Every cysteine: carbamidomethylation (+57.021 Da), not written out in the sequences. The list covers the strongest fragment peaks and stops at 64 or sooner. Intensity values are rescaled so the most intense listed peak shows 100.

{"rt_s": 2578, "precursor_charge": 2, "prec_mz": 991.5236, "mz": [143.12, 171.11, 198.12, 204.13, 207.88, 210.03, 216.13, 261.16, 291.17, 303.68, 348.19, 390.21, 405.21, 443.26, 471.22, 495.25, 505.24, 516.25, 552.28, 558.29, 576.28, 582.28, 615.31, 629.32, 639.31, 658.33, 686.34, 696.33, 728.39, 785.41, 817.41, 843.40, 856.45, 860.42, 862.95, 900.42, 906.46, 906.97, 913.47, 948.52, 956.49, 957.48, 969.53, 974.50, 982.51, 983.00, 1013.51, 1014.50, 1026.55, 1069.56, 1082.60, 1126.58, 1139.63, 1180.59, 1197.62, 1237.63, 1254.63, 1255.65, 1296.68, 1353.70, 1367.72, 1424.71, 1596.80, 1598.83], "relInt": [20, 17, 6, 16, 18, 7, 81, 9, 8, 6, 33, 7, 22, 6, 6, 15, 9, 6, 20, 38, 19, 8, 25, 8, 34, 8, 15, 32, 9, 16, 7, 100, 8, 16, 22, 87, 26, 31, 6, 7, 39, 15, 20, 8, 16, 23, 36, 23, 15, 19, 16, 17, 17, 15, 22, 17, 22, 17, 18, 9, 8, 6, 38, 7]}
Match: not identified

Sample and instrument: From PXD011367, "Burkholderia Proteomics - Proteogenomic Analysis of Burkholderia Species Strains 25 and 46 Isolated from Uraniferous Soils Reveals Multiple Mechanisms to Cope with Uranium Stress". The origin of the sample is Burkholderia sp. H5.7(2011). Recorded for this sample: strain: SRS-46; genome: SAMN08567954; material: cells; treatment: untreated (no uranium); dose: 0 µM uranium; time: 1 day; medium: 4 M medium with 0.04% yeast extract. The peptides result from digestion with trypsin. MS used: Q Exactive.